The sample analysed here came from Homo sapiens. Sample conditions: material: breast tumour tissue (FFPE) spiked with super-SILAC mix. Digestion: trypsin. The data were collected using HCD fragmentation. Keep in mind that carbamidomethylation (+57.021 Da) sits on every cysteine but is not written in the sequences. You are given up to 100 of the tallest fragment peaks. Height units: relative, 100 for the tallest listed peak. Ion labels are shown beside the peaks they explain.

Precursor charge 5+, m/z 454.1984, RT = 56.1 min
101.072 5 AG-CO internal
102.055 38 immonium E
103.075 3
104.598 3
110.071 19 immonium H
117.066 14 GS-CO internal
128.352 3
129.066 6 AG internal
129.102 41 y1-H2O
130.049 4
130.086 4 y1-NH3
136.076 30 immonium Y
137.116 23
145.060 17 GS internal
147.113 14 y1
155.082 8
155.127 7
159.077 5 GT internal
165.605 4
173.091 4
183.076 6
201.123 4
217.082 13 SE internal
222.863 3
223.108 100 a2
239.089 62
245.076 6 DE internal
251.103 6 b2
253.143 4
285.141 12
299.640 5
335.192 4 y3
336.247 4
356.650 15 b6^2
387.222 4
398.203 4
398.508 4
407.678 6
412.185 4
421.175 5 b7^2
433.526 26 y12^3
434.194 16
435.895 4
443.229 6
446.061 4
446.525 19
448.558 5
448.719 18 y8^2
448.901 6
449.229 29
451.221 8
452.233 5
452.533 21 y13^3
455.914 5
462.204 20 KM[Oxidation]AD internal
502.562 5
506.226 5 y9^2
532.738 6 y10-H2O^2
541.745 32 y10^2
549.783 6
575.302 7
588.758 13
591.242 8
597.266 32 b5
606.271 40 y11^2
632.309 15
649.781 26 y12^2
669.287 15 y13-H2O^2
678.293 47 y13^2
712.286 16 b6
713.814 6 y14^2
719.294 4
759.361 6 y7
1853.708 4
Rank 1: SYKM[Oxidation]ADEAGSEADHEGTHSTK (confidence 0.99)
Modifications: oxidation on M4; Formula: C91H139N27O39S; Share of listed intensity explained: 65%; Bond coverage: 13 of 20; Neutral mass: 2265.956 Da; Stretches of unproven order: S1-Y2, K3-A5, E15-H18, S19-T20